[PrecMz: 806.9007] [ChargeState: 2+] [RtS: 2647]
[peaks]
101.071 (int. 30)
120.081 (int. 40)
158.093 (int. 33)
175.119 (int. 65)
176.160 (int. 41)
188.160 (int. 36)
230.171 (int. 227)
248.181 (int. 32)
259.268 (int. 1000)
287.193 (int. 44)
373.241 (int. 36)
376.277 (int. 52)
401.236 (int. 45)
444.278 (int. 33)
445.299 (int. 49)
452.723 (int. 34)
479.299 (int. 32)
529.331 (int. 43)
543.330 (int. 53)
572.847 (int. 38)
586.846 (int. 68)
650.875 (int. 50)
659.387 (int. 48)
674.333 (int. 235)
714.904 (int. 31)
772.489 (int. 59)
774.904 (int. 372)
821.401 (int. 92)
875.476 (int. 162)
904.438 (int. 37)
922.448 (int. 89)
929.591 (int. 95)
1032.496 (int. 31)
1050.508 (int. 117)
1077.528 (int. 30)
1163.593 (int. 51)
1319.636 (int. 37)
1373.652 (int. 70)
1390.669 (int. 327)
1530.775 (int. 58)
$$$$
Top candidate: [TMT6plex]-GNASN[Deamidated]FTQLAGM[Oxidation]R (90%)
Mods: a TMT 6/10/11-plex tag on the N-terminus, deamidation on N5 and oxidation on M12; Elemental formula: C64[13C]4H110N19[15N]O23S; Theoretical neutral mass: 1611.7878 Da; Precursor error: -0.6 ppm; Intensity explained: 43%; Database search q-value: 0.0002; Taxon: Bacillus subtilis; Neutral mass: 1611.787 Da
Peak identities:
m/z 101.071: imm Q
m/z 120.081: imm F
m/z 158.093: y1-NH3
m/z 175.119: y1
m/z 230.171: intact tag
m/z 287.193: b1
m/z 373.241: a2
m/z 401.236: b2
m/z 444.278: a3
m/z 674.333: b5
m/z 774.904: p-CH4SO(2+)
m/z 821.401: b6
m/z 875.476: y8-CH4SO
m/z 904.438: b7-H2O
m/z 922.448: b7
m/z 1032.496: b8-H2O
m/z 1050.508: b8
m/z 1163.593: b9

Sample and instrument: Sampled organism(s): Bacillus subtilis PY79. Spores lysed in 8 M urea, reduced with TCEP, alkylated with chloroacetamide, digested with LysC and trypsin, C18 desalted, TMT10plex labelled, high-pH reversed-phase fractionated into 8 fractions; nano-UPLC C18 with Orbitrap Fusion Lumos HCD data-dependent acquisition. Conditions of this sample: strain: PY79; material: mature spores; extract: high pH reversed-phase peptide fraction; fraction: 4. Digest: trypsin.